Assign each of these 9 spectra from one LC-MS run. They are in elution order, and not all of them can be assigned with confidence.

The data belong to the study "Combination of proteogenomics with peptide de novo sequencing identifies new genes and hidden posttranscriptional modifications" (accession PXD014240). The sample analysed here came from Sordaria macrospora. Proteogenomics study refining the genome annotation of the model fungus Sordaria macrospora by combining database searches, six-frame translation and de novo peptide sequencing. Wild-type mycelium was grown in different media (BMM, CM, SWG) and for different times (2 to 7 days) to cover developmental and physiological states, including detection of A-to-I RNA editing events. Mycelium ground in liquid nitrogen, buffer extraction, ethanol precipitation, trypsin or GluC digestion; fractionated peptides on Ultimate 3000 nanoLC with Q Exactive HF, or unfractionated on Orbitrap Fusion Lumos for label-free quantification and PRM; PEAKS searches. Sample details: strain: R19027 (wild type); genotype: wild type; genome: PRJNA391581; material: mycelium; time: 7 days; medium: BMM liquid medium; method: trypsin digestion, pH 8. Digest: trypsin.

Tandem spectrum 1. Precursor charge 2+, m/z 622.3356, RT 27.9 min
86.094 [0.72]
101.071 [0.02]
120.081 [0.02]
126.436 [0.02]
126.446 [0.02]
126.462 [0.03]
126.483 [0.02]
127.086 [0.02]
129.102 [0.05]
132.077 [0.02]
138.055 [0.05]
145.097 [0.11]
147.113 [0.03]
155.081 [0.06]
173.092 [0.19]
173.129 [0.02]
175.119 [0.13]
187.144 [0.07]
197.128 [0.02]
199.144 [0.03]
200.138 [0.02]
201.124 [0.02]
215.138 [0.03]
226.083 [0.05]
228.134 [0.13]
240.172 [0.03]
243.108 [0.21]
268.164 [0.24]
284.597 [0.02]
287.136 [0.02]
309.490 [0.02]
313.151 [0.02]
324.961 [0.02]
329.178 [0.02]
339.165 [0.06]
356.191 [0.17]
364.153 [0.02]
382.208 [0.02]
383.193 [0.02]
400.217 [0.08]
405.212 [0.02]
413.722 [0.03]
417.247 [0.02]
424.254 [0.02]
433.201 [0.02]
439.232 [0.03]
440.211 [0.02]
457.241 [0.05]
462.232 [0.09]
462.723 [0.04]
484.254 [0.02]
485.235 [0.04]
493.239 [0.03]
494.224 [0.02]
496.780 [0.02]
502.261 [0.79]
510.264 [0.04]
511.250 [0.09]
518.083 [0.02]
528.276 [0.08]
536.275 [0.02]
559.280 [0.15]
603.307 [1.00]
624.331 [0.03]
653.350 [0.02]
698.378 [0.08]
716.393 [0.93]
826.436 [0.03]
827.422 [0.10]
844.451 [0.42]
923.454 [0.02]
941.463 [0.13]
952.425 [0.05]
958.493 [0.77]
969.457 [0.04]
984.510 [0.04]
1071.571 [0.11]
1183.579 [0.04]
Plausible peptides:
* ATINQLTPTER | high, 99%
Ions assigned: y1 = 175.119 | y3 = 405.212 | y4 = 502.261 | y5 = 603.307 | y6 = 716.393 | y7 = 844.451 | y8 = 958.493 | y9 = 1071.571 | b2 = 173.092 | b4 = 400.217 | b5 = 528.276 | y2-NH3 = 287.136 | y4-H2O = 484.254 | y4-NH3 = 485.235 | y6-H2O = 698.378 | y7-H2O = 826.436 | y7-NH3 = 827.422 | y7-H2O++ = 413.722 | y8-NH3 = 941.463 | b2-H2O = 155.081 | b3-H2O = 268.164 | b4-H2O = 382.208 | b4-NH3 = 383.193 | b5-H2O = 510.264 | b5-NH3 = 511.250 | b6-NH3 = 624.331 | a2 = 145.097 | int. TI-CO = 187.144 | int. TI-H2O = 197.128 | int. IN-CO = 200.138 | int. TI = 215.138 | int. IN = 228.134 | int. NQ = 243.108 | int. INQ = 356.191 | int. TINQ = 457.241 | Imm-L/I = 86.094 | Imm-Q = 101.071

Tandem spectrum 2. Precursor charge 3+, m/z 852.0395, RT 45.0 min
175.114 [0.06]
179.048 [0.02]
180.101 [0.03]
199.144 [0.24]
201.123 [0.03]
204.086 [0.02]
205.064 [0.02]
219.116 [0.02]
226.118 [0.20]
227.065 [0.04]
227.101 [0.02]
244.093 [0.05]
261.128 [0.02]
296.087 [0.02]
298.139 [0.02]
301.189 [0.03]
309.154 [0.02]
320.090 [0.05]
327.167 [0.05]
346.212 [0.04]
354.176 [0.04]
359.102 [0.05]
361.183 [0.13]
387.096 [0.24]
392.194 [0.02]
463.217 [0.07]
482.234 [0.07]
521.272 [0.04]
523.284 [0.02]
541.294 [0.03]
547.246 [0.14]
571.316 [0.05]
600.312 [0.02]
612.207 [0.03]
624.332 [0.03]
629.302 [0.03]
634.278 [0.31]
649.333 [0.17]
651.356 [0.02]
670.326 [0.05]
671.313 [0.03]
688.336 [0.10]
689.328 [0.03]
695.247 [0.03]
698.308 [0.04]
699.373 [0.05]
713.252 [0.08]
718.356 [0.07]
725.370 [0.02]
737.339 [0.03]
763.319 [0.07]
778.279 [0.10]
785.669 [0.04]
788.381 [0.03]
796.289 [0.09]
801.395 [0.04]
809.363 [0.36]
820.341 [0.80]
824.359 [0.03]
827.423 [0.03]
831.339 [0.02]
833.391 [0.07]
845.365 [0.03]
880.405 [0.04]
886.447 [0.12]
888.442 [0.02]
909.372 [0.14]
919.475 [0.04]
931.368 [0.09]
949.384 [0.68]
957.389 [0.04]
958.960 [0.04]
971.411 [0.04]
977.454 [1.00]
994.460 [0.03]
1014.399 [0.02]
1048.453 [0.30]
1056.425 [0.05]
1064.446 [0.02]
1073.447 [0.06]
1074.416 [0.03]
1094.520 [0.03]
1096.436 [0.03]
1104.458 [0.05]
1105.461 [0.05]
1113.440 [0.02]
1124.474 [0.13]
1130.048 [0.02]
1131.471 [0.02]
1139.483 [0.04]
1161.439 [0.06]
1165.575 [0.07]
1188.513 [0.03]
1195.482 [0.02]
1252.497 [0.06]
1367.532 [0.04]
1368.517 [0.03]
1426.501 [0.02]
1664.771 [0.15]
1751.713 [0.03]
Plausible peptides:
* VVFPGAGAGASEGSN[Deamidated]GM[Oxidation]VEGESGEGER | fairly high, 95%
Ions assigned: y3 = 361.183 | y5 = 547.246 | y6 = 634.278 | y7 = 763.319 | y8 = 820.341 | y9 = 949.384 | y10 = 1048.453 | y11 = 1195.482 | y12 = 1252.497 | y13 = 1367.532 | y23++ = 1056.425 | b2 = 199.144 | b3 = 346.212 | b6 = 571.316 | b8 = 699.373 | y9-H2O = 931.368 | y12-CH4SO = 1188.513 | y24-NH3++ = 1096.436 | int. PGA = 226.118 | int. GEG = 244.093 | int. N[Deamidated]GM[Oxidation] = 320.090 | int. PGAGA = 354.176

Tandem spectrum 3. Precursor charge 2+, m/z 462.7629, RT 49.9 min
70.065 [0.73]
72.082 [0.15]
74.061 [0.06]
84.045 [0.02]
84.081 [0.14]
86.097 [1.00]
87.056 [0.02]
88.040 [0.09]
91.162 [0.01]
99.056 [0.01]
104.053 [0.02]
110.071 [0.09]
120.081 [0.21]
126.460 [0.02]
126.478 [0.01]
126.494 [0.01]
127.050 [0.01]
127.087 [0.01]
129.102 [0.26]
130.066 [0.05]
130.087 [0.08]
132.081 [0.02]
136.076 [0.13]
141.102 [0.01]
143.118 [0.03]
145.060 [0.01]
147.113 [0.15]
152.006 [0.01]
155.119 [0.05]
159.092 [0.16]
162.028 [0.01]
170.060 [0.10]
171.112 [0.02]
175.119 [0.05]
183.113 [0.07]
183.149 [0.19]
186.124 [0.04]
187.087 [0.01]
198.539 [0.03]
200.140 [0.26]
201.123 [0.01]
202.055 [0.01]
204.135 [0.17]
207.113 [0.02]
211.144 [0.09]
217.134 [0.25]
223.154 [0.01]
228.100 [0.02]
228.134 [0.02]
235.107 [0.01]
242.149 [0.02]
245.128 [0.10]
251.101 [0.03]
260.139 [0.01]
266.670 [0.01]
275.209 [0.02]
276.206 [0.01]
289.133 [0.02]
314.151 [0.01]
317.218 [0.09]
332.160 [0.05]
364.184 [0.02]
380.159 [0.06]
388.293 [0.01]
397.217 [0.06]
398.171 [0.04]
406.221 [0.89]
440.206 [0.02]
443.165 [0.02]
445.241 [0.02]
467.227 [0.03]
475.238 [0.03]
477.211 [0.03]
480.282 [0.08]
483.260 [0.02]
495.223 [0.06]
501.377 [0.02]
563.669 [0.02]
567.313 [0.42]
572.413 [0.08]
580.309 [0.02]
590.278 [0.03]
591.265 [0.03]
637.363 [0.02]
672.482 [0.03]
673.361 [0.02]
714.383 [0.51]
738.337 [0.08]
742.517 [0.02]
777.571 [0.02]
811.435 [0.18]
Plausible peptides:
* LPFSYLGK | high, 99%
Ions assigned: y1 = 147.113 | y2 = 204.135 | y3 = 317.218 | y4 = 480.282 | y5 = 567.313 | y6 = 714.383 | y7 = 811.435 | y7++ = 406.221 | b2 = 211.144 | b4 = 445.241 | y1-H2O = 129.102 | y1-NH3 = 130.087 | y2-H2O = 186.124 | y7-H2O++ = 397.217 | a2 = 183.149 | int. LG-CO = 143.118 | int. LG = 171.112 | int. FS-CO = 207.113 | int. PF-CO = 217.134 | int. FS = 235.107 | int. PF = 245.128 | int. SY = 251.101 | int. PFS-H2O = 314.151 | int. PFS = 332.160 | int. FSY-H2O = 380.159 | int. FSY = 398.171 | int. PFSY = 495.223 | Imm-P = 70.065 | Imm-K-NH3 = 84.081 | Imm-L/I = 86.097 | Imm-F = 120.081 | Imm-Y = 136.076

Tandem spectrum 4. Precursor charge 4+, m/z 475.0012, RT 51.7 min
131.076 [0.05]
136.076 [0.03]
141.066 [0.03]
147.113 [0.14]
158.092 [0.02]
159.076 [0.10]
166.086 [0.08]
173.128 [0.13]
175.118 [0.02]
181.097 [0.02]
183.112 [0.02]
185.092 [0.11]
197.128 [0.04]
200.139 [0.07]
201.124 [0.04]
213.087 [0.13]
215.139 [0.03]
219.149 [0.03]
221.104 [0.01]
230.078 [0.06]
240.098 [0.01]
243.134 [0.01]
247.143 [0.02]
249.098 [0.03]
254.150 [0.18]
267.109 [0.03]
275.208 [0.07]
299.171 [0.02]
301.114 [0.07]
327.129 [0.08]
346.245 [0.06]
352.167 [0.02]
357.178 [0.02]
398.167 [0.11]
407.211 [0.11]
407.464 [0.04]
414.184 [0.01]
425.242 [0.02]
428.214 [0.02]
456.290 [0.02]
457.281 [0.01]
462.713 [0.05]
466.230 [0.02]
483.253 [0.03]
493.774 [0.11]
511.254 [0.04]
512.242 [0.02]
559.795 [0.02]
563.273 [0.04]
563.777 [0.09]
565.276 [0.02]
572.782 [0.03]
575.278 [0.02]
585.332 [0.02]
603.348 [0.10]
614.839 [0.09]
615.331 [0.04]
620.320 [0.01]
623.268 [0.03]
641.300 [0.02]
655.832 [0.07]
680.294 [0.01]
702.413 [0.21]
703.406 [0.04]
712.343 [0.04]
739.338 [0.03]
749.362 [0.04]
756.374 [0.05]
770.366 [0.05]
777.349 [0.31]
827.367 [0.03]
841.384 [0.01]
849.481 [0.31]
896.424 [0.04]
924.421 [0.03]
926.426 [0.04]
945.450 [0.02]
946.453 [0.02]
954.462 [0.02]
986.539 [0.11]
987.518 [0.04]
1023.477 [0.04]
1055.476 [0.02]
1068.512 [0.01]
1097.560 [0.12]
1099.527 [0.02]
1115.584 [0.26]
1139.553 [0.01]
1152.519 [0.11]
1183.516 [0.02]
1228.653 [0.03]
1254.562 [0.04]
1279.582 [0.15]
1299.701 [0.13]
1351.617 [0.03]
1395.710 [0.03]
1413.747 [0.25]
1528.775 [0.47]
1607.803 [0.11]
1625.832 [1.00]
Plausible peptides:
* ASLPDNAIEHFVEQAKK | high, 99%
Ions assigned: y1 = 147.113 | y2 = 275.208 | y3 = 346.245 | y5 = 603.348 | y6 = 702.413 | y7 = 849.481 | y7++ = 425.242 | y8 = 986.539 | y8++ = 493.774 | y9 = 1115.584 | y10++ = 614.839 | y11 = 1299.701 | y12 = 1413.747 | y13 = 1528.775 | y14 = 1625.832 | y14++++ = 407.211 | b2 = 159.076 | b13++ = 712.343 | y4-H2O = 456.290 | y4-NH3 = 457.281 | y5-H2O = 585.332 | y13-NH3++ = 756.374 | y14-H2O = 1607.803 | b2-H2O = 141.066 | b3-H2O = 254.150 | b5-H2O = 466.230 | int. SL-CO = 173.128 | int. SL-H2O = 183.112 | int. PD-CO = 185.092 | int. AK = 200.139 | int. SL = 201.124 | int. PD = 213.087 | int. IE-CO = 215.139 | int. FV-CO = 219.149 | int. DN = 230.078 | int. IE = 243.134 | int. FV = 247.143 | int. EH-H2O = 249.098 | int. EH = 267.109 | int. NAI = 299.171 | int. DNA = 301.114 | int. PDN = 327.129 | int. VEQ = 357.178 | int. PDNA = 398.167 | int. NAIE = 428.214 | int. PDNAI = 511.254 | y14++++ M+1 = 407.464

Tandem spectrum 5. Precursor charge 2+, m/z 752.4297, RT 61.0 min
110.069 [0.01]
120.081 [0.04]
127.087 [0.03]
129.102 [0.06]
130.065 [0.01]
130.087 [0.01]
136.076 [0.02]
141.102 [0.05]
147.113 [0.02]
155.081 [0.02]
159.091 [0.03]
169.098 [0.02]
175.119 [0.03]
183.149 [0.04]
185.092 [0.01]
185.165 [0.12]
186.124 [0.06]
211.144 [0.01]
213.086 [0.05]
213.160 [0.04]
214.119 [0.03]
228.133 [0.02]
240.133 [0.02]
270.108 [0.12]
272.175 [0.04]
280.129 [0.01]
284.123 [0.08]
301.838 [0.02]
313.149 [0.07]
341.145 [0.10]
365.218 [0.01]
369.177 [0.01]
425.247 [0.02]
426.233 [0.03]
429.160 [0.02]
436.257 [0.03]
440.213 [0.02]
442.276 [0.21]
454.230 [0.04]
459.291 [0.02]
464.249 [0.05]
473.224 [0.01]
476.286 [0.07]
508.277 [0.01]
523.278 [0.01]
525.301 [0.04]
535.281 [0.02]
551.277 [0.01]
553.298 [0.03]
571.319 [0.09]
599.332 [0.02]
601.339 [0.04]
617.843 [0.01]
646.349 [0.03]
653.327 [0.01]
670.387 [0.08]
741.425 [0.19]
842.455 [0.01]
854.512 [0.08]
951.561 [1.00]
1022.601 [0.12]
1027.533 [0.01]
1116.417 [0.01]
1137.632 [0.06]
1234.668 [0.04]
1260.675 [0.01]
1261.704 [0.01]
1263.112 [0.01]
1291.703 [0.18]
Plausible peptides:
* LVGPDAPIAVEPGLR | high, 99%
Ions assigned: y1 = 175.119 | y4 = 442.276 | y5 = 571.319 | y6 = 670.387 | y7 = 741.425 | y8 = 854.512 | y9 = 951.561 | y9++ = 476.286 | y10 = 1022.601 | y11 = 1137.632 | y12 = 1234.668 | y12++ = 617.843 | y13 = 1291.703 | y13++ = 646.349 | b2 = 213.160 | b6 = 553.298 | y4-NH3 = 425.247 | b5-H2O = 464.249 | b6-H2O = 535.281 | a2 = 185.165 | a6 = 525.301 | int. GP-CO = 127.087 | int. AP-CO = 141.102 | int. GP = 155.081 | int. AP = 169.098 | int. PI-CO = 183.149 | int. PD-CO = 185.092 | int. PI = 211.144 | int. PD = 213.086 | int. GPD = 270.108 | int. PDA = 284.123 | int. GPDA = 341.145 | int. VGPD = 369.177

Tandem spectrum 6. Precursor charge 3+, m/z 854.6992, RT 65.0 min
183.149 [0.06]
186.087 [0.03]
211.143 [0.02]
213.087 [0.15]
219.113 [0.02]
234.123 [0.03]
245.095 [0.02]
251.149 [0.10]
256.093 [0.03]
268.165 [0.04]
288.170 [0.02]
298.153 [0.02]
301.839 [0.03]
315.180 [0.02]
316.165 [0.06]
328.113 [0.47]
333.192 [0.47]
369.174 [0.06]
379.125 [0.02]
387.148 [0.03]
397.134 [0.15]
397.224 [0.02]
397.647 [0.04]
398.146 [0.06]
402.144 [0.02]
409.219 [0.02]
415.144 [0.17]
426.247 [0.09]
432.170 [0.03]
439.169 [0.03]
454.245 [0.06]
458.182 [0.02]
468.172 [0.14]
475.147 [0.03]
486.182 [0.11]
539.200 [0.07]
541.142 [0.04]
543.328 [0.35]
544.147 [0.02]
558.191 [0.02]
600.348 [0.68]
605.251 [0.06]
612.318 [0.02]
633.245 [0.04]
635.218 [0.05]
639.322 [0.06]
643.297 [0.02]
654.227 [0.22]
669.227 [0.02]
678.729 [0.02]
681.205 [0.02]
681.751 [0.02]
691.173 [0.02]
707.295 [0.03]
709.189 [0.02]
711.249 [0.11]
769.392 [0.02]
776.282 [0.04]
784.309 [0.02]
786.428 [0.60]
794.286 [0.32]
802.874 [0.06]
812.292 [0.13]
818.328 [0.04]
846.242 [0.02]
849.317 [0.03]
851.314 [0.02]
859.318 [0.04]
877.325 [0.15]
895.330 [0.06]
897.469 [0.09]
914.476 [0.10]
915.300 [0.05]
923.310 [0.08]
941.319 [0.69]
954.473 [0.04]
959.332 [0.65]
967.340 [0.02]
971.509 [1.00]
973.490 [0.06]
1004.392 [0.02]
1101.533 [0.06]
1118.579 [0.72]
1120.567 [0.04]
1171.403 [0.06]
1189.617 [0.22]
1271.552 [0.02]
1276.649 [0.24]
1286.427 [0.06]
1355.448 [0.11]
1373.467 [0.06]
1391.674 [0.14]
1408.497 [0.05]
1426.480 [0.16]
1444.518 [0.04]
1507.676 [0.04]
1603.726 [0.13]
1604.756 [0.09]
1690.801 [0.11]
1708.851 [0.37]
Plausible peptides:
* IHC[Trioxidation]HDGTM[Oxidation]PDDSAFGQWGPIWK | fairly high, 90%
Ions assigned: y2 = 333.192 | y4 = 543.328 | y5 = 600.348 | y6 = 786.428 | y7 = 914.476 | y8 = 971.509 | y9 = 1118.579 | y10 = 1189.617 | y11 = 1276.649 | y12 = 1391.674 | y14 = 1603.726 | b2 = 251.149 | b3 = 402.144 | b4 = 539.200 | b5 = 654.227 | b6 = 711.249 | b7 = 812.292 | b8 = 959.332 | b10 = 1171.403 | b11 = 1286.427 | b12 = 1373.467 | b13 = 1444.518 | y2-H2O = 315.180 | y2-NH3 = 316.165 | y6-NH3 = 769.392 | y7-NH3 = 897.469 | y8-NH3 = 954.473 | y9-NH3 = 1101.533 | b7-H2O = 794.286 | b7-H2O++ = 397.647 | b8-CH4SO = 895.330 | b8-H2O = 941.319 | b12-H2O = 1355.448 | b13-H2O = 1426.480 | int. PI-CO = 183.149 | int. GQ = 186.087 | int. PI = 211.143 | int. PD = 213.087 | int. AF = 219.113 | int. M[Oxidation]P = 245.095 | int. GPI = 268.165 | int. PDD = 328.113 | int. PIW = 397.224 | int. PDDS = 415.144 | int. WGPI = 454.245 | int. M[Oxidation]PDD = 475.147 | int. PDDSA = 486.182 | int. HC[Trioxidation]HD = 541.142 | int. PDDSAF = 633.245

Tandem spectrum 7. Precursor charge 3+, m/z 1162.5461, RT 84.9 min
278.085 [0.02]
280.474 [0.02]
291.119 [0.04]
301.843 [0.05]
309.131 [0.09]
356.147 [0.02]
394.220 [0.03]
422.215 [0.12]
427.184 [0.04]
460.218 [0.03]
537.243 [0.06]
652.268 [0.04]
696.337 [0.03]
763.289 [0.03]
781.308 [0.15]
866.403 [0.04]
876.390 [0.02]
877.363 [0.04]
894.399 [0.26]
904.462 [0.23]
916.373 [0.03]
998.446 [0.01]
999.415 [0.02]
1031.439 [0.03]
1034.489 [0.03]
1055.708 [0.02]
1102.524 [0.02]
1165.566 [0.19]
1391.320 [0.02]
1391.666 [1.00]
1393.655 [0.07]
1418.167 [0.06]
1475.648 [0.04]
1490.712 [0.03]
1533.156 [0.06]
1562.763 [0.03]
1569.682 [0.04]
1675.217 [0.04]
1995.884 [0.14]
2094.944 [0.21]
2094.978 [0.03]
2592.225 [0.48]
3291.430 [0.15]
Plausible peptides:
* HGNIDDEIPGLSLGEPEEAVPEGGFPFGQGATAR with a sodium ion in place of a proton (+21.982 Da) (unlocalised) | low, 40%
Ions assigned: y9 = 904.462 | y12 = 1165.566 | y14 = 1391.666 | y14++ = 696.337 | y15 = 1490.712 | y26 = 2592.225 | b3 = 309.131 | b4 = 422.215 | b5 = 537.243 | b6 = 652.268 | b7 = 781.308 | b8 = 894.399 | b19 = 1995.884 | b19++ = 998.446 | b20 = 2094.944 | b3-H2O = 291.119 | b7-H2O = 763.289 | b8-H2O = 876.390 | b8-NH3 = 877.363 | b10-NH3 = 1031.439 | a4 = 394.220 | a8 = 866.403 | int. PEE = 356.147 | int. PEEA = 427.184

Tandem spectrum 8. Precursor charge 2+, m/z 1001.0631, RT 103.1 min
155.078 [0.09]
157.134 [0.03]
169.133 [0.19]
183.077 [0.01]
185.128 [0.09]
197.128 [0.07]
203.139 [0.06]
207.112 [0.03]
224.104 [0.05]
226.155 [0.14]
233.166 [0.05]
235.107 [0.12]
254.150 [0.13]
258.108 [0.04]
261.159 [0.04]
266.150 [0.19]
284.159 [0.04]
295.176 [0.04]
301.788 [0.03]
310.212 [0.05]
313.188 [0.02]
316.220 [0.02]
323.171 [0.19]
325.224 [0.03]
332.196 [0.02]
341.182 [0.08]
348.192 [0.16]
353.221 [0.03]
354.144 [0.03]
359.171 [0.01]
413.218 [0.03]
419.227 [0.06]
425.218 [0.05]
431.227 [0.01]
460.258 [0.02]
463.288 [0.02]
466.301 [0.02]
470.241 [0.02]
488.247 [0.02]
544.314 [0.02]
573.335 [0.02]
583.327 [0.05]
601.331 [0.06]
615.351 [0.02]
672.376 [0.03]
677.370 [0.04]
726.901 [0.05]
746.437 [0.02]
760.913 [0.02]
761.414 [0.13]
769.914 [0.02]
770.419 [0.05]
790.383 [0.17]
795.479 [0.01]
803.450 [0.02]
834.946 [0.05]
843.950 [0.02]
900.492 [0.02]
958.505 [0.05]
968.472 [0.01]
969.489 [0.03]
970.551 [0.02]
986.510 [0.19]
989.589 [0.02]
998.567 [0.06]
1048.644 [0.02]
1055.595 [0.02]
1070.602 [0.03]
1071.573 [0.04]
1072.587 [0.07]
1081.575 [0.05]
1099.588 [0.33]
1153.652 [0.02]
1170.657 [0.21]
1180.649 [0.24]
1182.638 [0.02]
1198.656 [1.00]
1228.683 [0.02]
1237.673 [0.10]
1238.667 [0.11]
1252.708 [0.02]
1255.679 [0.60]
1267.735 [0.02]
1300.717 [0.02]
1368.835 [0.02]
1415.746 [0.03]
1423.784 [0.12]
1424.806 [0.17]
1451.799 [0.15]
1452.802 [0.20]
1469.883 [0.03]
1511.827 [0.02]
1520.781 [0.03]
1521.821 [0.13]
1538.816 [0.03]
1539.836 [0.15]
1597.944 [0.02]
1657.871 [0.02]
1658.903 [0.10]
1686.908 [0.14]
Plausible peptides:
* EAGFQTRPVLVGPVSFLAL | high, 99%
Ions assigned: y2 = 203.139 | y3 = 316.220 | y4 = 463.288 | y7 = 746.437 | b3 = 258.108 | b7 = 790.383 | b9 = 986.510 | b10 = 1099.588 | b11 = 1198.656 | b12 = 1255.679 | b14 = 1451.799 | b15 = 1538.816 | b15++ = 769.914 | y2-H2O = 185.128 | b2-H2O = 183.077 | b10-H2O = 1081.575 | b11-H2O = 1180.649 | b12-H2O = 1237.673 | b15-H2O++ = 760.913 | b16-NH3++ = 834.946 | a9 = 958.505 | a11 = 1170.657 | int. PV-CO = 169.133 | int. PV = 197.128 | int. SF-CO = 207.112 | int. FL-CO = 233.166 | int. SF = 235.107 | int. VGP = 254.150 | int. FL = 261.159 | int. PVS-H2O = 266.150 | int. PVS = 284.159 | int. PVL = 310.212 | int. FLA = 332.196 | int. GPVS = 341.182 | int. SFL = 348.192 | int. SFLA = 419.227 | int. PVSF = 431.227 | int. PVLVG = 466.301 | int. PVSFL = 544.314 | int. PVSFLA = 615.351 | b12-H2O M+1 = 1238.667 | b14 M+1 = 1452.802

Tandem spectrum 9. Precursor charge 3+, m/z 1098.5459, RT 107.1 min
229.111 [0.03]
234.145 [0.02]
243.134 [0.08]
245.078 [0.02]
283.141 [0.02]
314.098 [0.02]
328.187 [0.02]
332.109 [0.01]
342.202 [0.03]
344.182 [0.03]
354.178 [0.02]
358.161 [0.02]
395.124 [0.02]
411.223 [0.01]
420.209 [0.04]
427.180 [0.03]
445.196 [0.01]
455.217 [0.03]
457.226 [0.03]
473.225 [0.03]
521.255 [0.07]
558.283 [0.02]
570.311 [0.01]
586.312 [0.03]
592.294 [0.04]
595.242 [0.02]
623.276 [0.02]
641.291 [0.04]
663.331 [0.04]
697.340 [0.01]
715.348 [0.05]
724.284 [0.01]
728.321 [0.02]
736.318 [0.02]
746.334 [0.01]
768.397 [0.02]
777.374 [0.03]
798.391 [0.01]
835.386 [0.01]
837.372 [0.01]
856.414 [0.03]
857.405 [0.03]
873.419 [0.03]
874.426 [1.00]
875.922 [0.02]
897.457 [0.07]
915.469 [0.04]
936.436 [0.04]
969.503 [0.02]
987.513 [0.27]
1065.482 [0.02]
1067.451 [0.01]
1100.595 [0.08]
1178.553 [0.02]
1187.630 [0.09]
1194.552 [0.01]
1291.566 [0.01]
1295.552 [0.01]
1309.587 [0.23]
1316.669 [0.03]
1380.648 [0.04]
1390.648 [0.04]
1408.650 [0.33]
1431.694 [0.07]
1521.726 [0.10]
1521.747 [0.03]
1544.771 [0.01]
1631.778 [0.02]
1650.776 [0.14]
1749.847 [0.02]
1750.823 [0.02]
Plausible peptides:
* IETELETVC[Trioxidation]KDVLEVLDESLIPNAATGESK | medium, 80%
Ions assigned: y2 = 234.145 | y4 = 420.209 | y5 = 521.255 | y6 = 592.294 | y7 = 663.331 | y8 = 777.374 | y9 = 874.426 | y10 = 987.513 | y11 = 1100.595 | y12 = 1187.630 | y13 = 1316.669 | y14 = 1431.694 | y15 = 1544.771 | b2 = 243.134 | b3 = 344.182 | b4 = 473.225 | b5 = 586.312 | b6 = 715.348 | b8 = 915.469 | b10 = 1194.552 | b11 = 1309.587 | b12 = 1408.650 | b13 = 1521.726 | b14 = 1650.776 | b15 = 1749.847 | y9-H2O = 856.414 | y9-NH3 = 857.405 | y10-H2O = 969.503 | b4-H2O = 455.217 | b6-H2O = 697.340 | b7-H2O = 798.391 | b8-H2O = 897.457 | b11-H2O = 1291.566 | b12-H2O = 1390.648 | b28-H2O++ = 1521.747 | a12 = 1380.648 | int. DE = 245.078 | int. PNA = 283.141 | int. DES-H2O = 314.098 | int. DVL = 328.187 | int. DES = 332.109 | int. VLE = 342.202 | int. PNAA = 354.178 | int. LDE = 358.161 | int. C[Trioxidation]KD = 395.124 | int. LDES = 445.196 | int. DVLE = 457.226